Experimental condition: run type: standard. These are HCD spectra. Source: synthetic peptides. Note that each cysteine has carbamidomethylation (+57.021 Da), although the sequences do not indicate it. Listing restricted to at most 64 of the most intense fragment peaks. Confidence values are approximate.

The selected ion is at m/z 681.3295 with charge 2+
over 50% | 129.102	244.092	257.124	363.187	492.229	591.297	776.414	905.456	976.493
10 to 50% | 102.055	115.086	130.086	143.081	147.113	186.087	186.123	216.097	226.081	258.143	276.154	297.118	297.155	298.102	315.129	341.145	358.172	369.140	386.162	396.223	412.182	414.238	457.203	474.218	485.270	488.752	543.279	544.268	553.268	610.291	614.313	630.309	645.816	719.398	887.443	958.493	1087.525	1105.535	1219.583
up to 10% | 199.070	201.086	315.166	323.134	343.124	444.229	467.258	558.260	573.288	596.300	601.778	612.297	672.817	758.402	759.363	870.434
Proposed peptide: AANEAEGKVESEK
ID confidence: 99%
Modifications: none | Error: -1.9 ppm | Matched intensity: 86% | Bonds covered: 12 of 12 | Order not shown by the fragments: none
Explained peaks:
* 102.055 = immonium E
* 115.086 = a2
* 129.102 = y1-H2O
* 130.086 = y1-NH3
* 143.081 = b2
* 147.113 = y1
* 186.087 = int AN
* 186.123 = int GK
* 201.086 = int EA
* 216.097 = int NE-CO
* 226.081 = int NE-H2O
* 244.092 = int NE
* 257.124 = b3
* 258.143 = y2-H2O
* 276.154 = y2
* 297.118 = int ANE-H2O
* 297.155 = int EGK-H2O
* 315.129 = int ANE
* 315.166 = int EGK
* 358.172 = a4
* 363.187 = y3
* 369.140 = b4-NH3
* 386.162 = b4
* 444.229 = y8-H2O 2+
* 457.203 = b5
* 474.218 = y4-H2O
* 488.752 = y9 2+
* 492.229 = y4
* 544.268 = y10-H2O 2+
* 553.268 = y10 2+
* 573.288 = y5-H2O
* 591.297 = y5
* 601.778 = y11-NH3 2+
* 610.291 = y11 2+
* 645.816 = y12 2+
* 672.817 = prec-NH3 2+
* 719.398 = y6
* 758.402 = y7-H2O
* 776.414 = y7
* 870.434 = b9
* 887.443 = y8-H2O
* 905.456 = y8
* 976.493 = y9
* 1087.525 = y10-H2O
* 1105.535 = y10
* 1219.583 = y11